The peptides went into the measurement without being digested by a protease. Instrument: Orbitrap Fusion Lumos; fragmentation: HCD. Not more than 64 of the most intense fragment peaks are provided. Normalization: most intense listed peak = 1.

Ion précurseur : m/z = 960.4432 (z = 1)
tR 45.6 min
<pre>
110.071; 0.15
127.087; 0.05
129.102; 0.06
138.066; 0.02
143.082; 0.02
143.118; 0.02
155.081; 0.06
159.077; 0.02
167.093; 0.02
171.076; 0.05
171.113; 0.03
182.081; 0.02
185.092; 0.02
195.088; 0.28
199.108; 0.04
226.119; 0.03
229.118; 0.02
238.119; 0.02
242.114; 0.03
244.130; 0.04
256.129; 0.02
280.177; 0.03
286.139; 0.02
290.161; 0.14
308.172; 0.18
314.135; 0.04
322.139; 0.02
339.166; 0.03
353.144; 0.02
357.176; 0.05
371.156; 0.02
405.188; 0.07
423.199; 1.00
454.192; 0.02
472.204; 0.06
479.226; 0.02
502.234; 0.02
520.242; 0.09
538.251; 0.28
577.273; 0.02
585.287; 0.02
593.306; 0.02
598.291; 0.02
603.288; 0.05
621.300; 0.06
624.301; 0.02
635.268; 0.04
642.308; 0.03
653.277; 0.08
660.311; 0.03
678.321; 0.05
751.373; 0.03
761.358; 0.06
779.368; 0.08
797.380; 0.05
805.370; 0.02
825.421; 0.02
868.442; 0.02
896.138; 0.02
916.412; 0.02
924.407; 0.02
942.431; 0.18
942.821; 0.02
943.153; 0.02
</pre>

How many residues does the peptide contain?
Residue count: 9.

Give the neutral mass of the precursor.
It is 959.436 Da, since (m/z − 1.00728) × 1 gives that value.

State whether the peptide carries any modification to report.
The answer is no.

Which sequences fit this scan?
#1 HGIDPTGTY [firm]

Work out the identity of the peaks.
110.071 imm H; 143.118 internal-GI-CO; 159.077 internal-TG; 167.093 a2; 171.113 internal-GI; 182.081 y1; 195.088 b2; 199.108 internal-PT; 229.118 internal-ID; 238.119 internal-PTG-H2O; 256.129 internal-PTG; 280.177 a3; 286.139 internal-GID; 308.172 b3; 314.135 internal-DPT; 322.139 y3-H2O; 357.176 internal-PTGT; 371.156 internal-DPTG; 405.188 b4-H2O; 423.199 b4; 538.251 y5; 593.306 a6; 603.288 b6-H2O; 621.300 b6; 635.268 y6-H2O; 653.277 y6; 660.311 b7-H2O; 678.321 b7; 751.373 a8; 761.358 b8-H2O; 779.368 b8; 805.370 y8-H2O; 942.431 precursor-H2O

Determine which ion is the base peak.
The signal at m/z 423.199 is annotated b4: the first 4 residues (HGID), charge 1+.

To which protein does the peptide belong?
Tubulin beta-4A chain (TUBB4A, P04350), residues 28 to 36; number of other genes with the same peptide: 2.

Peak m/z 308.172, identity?
m/z 308.172 is identified as b3, representing the first 3 residues (HGI), charge 1+.

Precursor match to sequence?
m/z calculated: 960.4421. Resulting error: +1.1 ppm.